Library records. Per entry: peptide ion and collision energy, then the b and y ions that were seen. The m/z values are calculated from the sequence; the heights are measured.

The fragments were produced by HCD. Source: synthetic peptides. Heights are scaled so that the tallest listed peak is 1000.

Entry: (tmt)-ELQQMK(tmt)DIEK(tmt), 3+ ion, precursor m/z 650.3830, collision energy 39
359.21 = 900 "b1";
376.28 = 710 "y1";
472.30 = 480 "b2";
505.32 = 400 "y2";
545.85 = 140 "y5++";
600.36 = 430 "b3";
608.86 = 130 "b6++";
611.37 = 170 "y6++";
618.40 = 760 "y3";
666.37 = 1000 "b7++";
675.40 = 240 "y7++";
722.92 = 100 "b8++";
728.41 = 340 "b4";
733.43 = 360 "y4";
739.43 = 200 "y8++";
787.44 = 310 "b9++";
795.97 = 350 "y9++";
859.45 = 170 "b5";
1090.69 = 40 "y5";
1331.74 = 30 "b7"

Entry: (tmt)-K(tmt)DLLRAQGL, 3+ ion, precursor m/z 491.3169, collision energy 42
132.10 = 200 "y1";
189.12 = 130 "y2";
294.22 = 60 "b1++";
317.18 = 20 "y3";
351.73 = 1000 "b2++";
408.27 = 490 "b3++";
464.82 = 340 "b4++";
542.87 = 40 "b5++";
544.32 = 140 "y5";
578.38 = 190 "b6++";
657.40 = 460 "y6";
702.46 = 40 "b2";
770.49 = 430 "y7";
885.52 = 120 "y8"

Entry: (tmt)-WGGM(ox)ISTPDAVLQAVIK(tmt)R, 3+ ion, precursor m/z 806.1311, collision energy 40
175.12 = 800 "y1";
323.23 = 70 "y3++";
372.77 = 50 "y4++";
408.29 = 100 "y5++";
416.25 = 500 "b1";
472.32 = 140 "y6++";
473.27 = 220 "b2";
528.86 = 360 "y7++";
530.29 = 520 "b3";
532.38 = 150 "y2";
578.39 = 130 "y8++";
613.91 = 940 "y9++";
645.46 = 210 "y3";
671.42 = 80 "y10++";
677.33 = 540 "b4";
719.95 = 1000 "y11++";
744.53 = 210 "y4";
770.47 = 390 "y12++";
790.41 = 250 "b5";
813.99 = 210 "y13++";
815.57 = 520 "y5";
877.44 = 170 "b6";
943.62 = 700 "y6";
978.49 = 310 "b7";
1056.71 = 790 "y7";
1155.78 = 260 "y8";
1190.57 = 90 "b9";
1226.81 = 360 "y9";
1261.61 = 70 "b10";
1341.84 = 120 "y10";
1438.89 = 810 "y11";
1539.94 = 100 "y12";
1626.97 = 160 "y13"

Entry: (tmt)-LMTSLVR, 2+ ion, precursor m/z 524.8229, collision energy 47
175.12 = 1000 "y1";
274.19 = 40 "y2";
343.25 = 200 "b1";
387.27 = 30 "y3";
474.29 = 150 "b2";
575.34 = 210 "b3";
662.37 = 220 "b4";
706.39 = 50 "y6";
775.46 = 30 "b5"

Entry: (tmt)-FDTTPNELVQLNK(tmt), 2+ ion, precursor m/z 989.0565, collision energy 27
376.28 = 350 "y1";
377.24 = 260 "b1";
490.32 = 450 "y2";
492.27 = 970 "b2";
593.31 = 350 "b3";
603.40 = 310 "y3";
642.38 = 40 "y9++";
692.90 = 10 "y10++";
694.36 = 1000 "b4";
731.46 = 530 "y4";
830.53 = 220 "y5";
905.46 = 60 "b6";
943.61 = 210 "y6";
1034.50 = 230 "b7";
1072.66 = 70 "y7";
1147.58 = 210 "b8";
1186.70 = 30 "y8";
1246.65 = 280 "b9";
1283.75 = 780 "y9";
1374.71 = 170 "b10";
1384.80 = 120 "y10";
1485.85 = 340 "y11";
1487.79 = 170 "b11";
1600.87 = 120 "y12";
1601.84 = 160 "b12"

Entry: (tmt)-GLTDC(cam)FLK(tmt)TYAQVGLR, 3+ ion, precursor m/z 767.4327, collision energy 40
175.12 = 1000 "y1";
287.19 = 250 "b1";
288.20 = 70 "y2";
345.22 = 50 "y3";
400.28 = 210 "b2";
444.29 = 110 "y4";
501.32 = 90 "b3";
572.35 = 80 "y5";
616.35 = 590 "b4";
632.88 = 40 "y9++";
643.39 = 120 "y6";
689.42 = 60 "y10++";
697.40 = 240 "b8++";
747.92 = 150 "b9++";
762.96 = 60 "y11++";
776.38 = 240 "b5";
806.45 = 200 "y7";
829.45 = 160 "b10++";
842.97 = 190 "y12++";
864.97 = 160 "b11++";
900.49 = 60 "y13++";
907.50 = 280 "y8";
923.45 = 190 "b6";
929.00 = 140 "b12++";
951.01 = 100 "y14++";
1007.55 = 70 "y15++";
1036.53 = 230 "b7";
1063.59 = 110 "b15++";
1264.76 = 70 "y9"

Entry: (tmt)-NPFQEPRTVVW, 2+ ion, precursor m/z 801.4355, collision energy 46
205.10 = 130 "y1";
304.17 = 60 "y2";
344.21 = 1000 "b1";
441.27 = 170 "b2";
549.80 = 20 "b7++";
588.33 = 340 "b3";
660.38 = 30 "y5";
716.39 = 350 "b4";
757.44 = 530 "y6";
845.44 = 270 "b5";
886.48 = 10 "y7";
942.49 = 40 "b6";
1014.54 = 60 "y8";
1161.61 = 40 "y9";
1258.66 = 130 "y10"

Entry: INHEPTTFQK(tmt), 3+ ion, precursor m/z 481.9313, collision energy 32
228.13 = 20 "b2";
252.67 = 50 "y2++";
296.15 = 20 "b5++";
326.21 = 70 "y3++";
346.67 = 20 "b6++";
365.19 = 130 "b3";
376.28 = 900 "y1";
397.20 = 20 "b7++";
494.24 = 420 "b4";
504.33 = 1000 "y2";
591.29 = 30 "b5";
651.40 = 290 "y3";
692.34 = 60 "b6";
752.45 = 60 "y4";
793.38 = 110 "b7";
940.45 = 30 "b8";
950.55 = 20 "y6"

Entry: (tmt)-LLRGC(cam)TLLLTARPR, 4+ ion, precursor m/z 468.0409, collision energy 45
175.12 = 870 "y1";
250.16 = 60 "y4++";
272.17 = 500 "y2";
300.68 = 80 "y5++";
306.72 = 100 "b3++";
335.23 = 130 "b4++";
343.25 = 1000 "b1";
357.22 = 120 "y6++";
413.77 = 150 "y7++";
415.25 = 120 "b5++";
456.34 = 260 "b2";
465.77 = 390 "b6++";
470.31 = 60 "y8++";
499.31 = 130 "y4";
520.83 = 70 "y9++";
522.32 = 370 "b7++";
578.86 = 130 "b8++";
600.36 = 210 "y5";
629.36 = 100 "y11++";
669.46 = 40 "b4";
713.44 = 120 "y6";
721.44 = 50 "b11++";
826.53 = 50 "y7";
930.54 = 90 "b6";
1043.62 = 140 "b7"

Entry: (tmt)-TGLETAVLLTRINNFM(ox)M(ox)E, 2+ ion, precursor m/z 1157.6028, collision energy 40
148.06 = 20 "y1";
295.10 = 20 "y2";
331.22 = 460 "b1";
388.24 = 590 "b2";
501.32 = 470 "b3";
630.37 = 680 "b4";
692.92 = 150 "b11++";
731.41 = 480 "b5";
802.45 = 720 "b6";
806.49 = 140 "b13++";
863.51 = 180 "b14++";
901.52 = 1000 "b7";
937.04 = 130 "b15++";
1014.60 = 570 "b8";
1127.69 = 240 "b9";
1228.73 = 90 "b10"

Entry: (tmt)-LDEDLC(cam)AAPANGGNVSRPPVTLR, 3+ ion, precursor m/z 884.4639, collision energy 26
175.12 = 390 "y1";
343.25 = 170 "b1";
389.25 = 30 "y3";
419.77 = 20 "y7++";
458.28 = 370 "b2";
463.28 = 20 "y8++";
512.82 = 20 "y9++";
587.32 = 100 "b3";
626.86 = 40 "y12++";
682.42 = 330 "y6";
683.88 = 30 "y13++";
702.35 = 590 "b4";
767.93 = 280 "y15++";
803.44 = 150 "y16++";
815.43 = 170 "b5";
838.96 = 150 "y17++";
918.98 = 180 "y18++";
975.52 = 1000 "y19++";
985.48 = 380 "b17++";
1033.03 = 200 "y20++";
1046.50 = 130 "b7";
1097.56 = 420 "y21++";
1117.54 = 400 "b8";
1132.07 = 60 "b20++";
1155.07 = 280 "y22++";
1182.59 = 80 "b21++";
1239.14 = 350 "b22++"